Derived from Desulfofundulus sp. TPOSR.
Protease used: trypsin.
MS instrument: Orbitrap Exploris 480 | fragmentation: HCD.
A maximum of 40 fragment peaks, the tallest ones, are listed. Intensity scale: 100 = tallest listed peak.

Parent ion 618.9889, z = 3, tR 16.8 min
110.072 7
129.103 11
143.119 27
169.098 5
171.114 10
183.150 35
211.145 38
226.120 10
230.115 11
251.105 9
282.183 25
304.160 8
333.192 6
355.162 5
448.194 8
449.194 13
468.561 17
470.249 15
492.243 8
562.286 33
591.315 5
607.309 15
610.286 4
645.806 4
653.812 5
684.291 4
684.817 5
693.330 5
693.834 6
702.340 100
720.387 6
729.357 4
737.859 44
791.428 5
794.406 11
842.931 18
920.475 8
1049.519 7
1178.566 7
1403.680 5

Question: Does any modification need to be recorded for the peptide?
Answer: No modification to report.

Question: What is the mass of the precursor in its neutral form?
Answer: A neutral mass of 1853.945 Da follows from (m/z − 1.00728) × 3.

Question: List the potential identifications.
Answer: AVPLAPQEEEALHHSAR
Assignment confidence: 99%

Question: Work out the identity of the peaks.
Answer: {"110.072": "H immonium", "143.119": "a2", "169.098": "internal AP", "171.114": "b2", "183.150": "internal PL-CO", "211.145": "internal PL", "226.120": "internal PQ", "282.183": "internal PLA", "304.160": "y5(2+)", "333.192": "y3", "355.162": "internal PQE", "470.249": "y4", "562.286": "y15(3+)", "607.309": "y5", "653.812": "y11(2+)", "684.291": "internal PQEEEA", "693.330": "y12-H2O(2+)", "693.834": "y12-NH3(2+)", "702.340": "y12(2+)", "720.387": "y6", "729.357": "y13-NH3(2+)", "737.859": "y13(2+)", "791.428": "y7", "794.406": "y14(2+)", "842.931": "y15(2+)", "920.475": "y8", "1049.519": "y9", "1178.566": "y10", "1403.680": "y12"}